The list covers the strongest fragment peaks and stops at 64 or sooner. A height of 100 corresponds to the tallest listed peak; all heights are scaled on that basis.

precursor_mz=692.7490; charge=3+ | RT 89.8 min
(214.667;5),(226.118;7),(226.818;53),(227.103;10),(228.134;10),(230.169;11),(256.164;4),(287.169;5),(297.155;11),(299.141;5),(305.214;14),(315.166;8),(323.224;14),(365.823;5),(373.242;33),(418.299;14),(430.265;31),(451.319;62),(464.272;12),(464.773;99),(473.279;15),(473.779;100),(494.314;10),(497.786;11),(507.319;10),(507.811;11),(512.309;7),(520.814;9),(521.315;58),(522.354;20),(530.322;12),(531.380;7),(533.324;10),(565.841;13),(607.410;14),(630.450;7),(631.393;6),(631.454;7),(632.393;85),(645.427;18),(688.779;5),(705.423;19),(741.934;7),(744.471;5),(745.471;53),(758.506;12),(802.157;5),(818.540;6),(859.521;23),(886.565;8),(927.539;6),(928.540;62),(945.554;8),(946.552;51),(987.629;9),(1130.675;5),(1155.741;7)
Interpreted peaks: y1 (451.319) | y3 (607.410) | b1 (418.299) | b2 (531.380) | b3 (645.427) | b4 (758.506) | b5 (886.565) | b6 (987.629) | cleaved tag (305.214)
Suggested sequence: [TMTpro]-LLNLQTYFTAGVK[TMTpro] (confidence 0.90)
Modifications: a TMTpro tag on the N-terminus and a TMTpro tag on K13
Elemental formula: C85[13C]14H160N18[15N]4O25
Theoretical neutral mass: 2075.2276 Da
Matched intensity: 14%
Order not shown by the fragments: Y7-A10, G11-V12

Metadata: Digestion was done with trypsin. Acquisition instrument: Orbitrap Fusion Lumos.